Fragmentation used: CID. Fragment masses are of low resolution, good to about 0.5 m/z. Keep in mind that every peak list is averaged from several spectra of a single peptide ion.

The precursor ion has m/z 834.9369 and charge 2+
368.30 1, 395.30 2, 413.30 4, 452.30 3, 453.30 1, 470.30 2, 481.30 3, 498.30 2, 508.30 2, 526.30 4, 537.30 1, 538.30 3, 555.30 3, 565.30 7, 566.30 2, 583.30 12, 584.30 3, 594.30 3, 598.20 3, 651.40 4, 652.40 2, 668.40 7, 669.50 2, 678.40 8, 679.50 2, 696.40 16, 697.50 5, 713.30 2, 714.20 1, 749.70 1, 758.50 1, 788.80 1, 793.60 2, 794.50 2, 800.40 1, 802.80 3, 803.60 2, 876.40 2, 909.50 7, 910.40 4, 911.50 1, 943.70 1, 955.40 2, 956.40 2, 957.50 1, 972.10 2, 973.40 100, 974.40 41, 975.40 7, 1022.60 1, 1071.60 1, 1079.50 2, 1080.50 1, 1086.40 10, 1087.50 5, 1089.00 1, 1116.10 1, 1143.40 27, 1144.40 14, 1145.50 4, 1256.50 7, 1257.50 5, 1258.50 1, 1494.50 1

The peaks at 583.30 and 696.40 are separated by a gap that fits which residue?
Subtraction gives 113.10, which matches the residue mass of leucine or isoleucine (L/I) (113.08).

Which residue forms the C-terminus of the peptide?
Arginine (R).

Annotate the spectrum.
598.20 -> y4; 713.30 -> y5 +D; 973.40 -> y7 +PY; 1086.40 -> y8 +L; 1143.40 -> y9 +G; 1256.50 -> y10 +L; 413.30 -> b4; 526.30 -> b5 +L; 583.30 -> b6 +G; 696.40 -> b7 +L; 395.30 -> b4-H2O; 565.30 -> b6-H2O; 678.40 -> b7-H2O; 555.30 -> a6; 668.40 -> a7; 566.30 -> b6-H2O M+1; 584.30 -> b6 M+1; 679.50 -> b7-H2O M+1; 697.50 -> b7 M+1; 714.20 -> y5 M+1; 974.40 -> y7 M+1; 1087.50 -> y8 M+1; 1144.40 -> y9 M+1; 1257.50 -> y10 M+1

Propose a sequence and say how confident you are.
- IGLELGLPYDM[Oxidation]LYR (99%)

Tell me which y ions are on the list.
y4, y5, y7, y8, y9 and y10.

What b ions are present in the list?
b4, b5, b6 and b7.

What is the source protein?
GMP synthase [glutamine-hydrolyzing] (guaA, P04079), residues 387 to 400.